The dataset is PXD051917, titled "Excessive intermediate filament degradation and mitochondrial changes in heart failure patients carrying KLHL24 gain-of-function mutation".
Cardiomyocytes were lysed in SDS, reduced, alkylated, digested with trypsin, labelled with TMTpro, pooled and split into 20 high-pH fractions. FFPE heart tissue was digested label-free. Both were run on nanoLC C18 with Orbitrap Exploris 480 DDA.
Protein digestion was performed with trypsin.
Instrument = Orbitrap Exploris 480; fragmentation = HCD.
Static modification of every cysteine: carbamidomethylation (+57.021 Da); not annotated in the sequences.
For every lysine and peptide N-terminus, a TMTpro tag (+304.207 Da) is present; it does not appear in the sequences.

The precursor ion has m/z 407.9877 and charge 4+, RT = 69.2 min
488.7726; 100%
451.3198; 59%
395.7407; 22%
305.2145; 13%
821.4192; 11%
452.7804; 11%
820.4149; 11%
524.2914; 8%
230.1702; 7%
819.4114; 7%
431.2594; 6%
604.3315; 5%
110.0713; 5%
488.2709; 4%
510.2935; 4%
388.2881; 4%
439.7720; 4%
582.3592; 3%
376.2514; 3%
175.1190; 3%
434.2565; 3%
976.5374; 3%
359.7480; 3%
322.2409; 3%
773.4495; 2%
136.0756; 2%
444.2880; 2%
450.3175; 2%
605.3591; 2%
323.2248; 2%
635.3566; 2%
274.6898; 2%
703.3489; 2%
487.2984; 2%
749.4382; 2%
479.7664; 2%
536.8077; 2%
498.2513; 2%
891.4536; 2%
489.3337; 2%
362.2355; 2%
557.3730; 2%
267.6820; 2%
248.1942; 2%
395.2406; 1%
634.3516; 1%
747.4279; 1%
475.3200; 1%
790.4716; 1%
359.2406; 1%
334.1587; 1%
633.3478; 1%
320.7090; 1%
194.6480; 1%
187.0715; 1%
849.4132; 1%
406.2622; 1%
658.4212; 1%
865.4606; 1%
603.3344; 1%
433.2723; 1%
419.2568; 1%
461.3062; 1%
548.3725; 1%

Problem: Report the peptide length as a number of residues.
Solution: It contains 9 residues.

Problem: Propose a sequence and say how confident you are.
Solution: RLTDADAMK (99%)

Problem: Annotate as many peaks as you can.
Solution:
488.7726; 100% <b6++>
451.3198; 59% <y1>
395.7407; 22% <b4++>
305.2145; 13% <intact tag>
821.4192; 11% <?>
452.7804; 11% <?>
820.4149; 11% <?>
524.2914; 8% <b7++>
230.1702; 7% <?>
819.4114; 7% <?>
431.2594; 6% <b5++>
604.3315; 5% <?>
110.0713; 5% <?>
488.2709; 4% <?>
510.2935; 4% <?>
388.2881; 4% <?>
439.7720; 4% <?>
582.3592; 3% <y2>
376.2514; 3% <?>
175.1190; 3% <?>
434.2565; 3% <?>
976.5374; 3% <b6>
359.7480; 3% <?>
322.2409; 3% <?>
773.4495; 2% <b4-NH3>
136.0756; 2% <?>
444.2880; 2% <?>
450.3175; 2% <?>
605.3591; 2% <?>
323.2248; 2% <?>
635.3566; 2% <?>
274.6898; 2% <?>
703.3489; 2% <?>
487.2984; 2% <?>
749.4382; 2% <?>
479.7664; 2% <b6-H2O++>
536.8077; 2% <?>
498.2513; 2% <?>
891.4536; 2% <?>
489.3337; 2% <?>
362.2355; 2% <?>
557.3730; 2% <b2-NH3>
267.6820; 2% <?>
248.1942; 2% <?>
395.2406; 1% <?>
634.3516; 1% <?>
747.4279; 1% <?>
475.3200; 1% <?>
790.4716; 1% <b4>
359.2406; 1% <?>
334.1587; 1% <?>
633.3478; 1% <?>
320.7090; 1% <?>
194.6480; 1% <?>
187.0715; 1% <internal DA>
849.4132; 1% <?>
406.2622; 1% <?>
658.4212; 1% <b3-NH3>
865.4606; 1% <?>
603.3344; 1% <?>
433.2723; 1% <?>
419.2568; 1% <?>
461.3062; 1% <?>
548.3725; 1% <?>

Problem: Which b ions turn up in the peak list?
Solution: b4, b5, b6 and b7.

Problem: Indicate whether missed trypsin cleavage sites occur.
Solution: 1 (after R1).

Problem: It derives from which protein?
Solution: ATP synthase F(1) complex subunit alpha, mitochondrial (ATP5F1A, P25705), residues 262 to 270.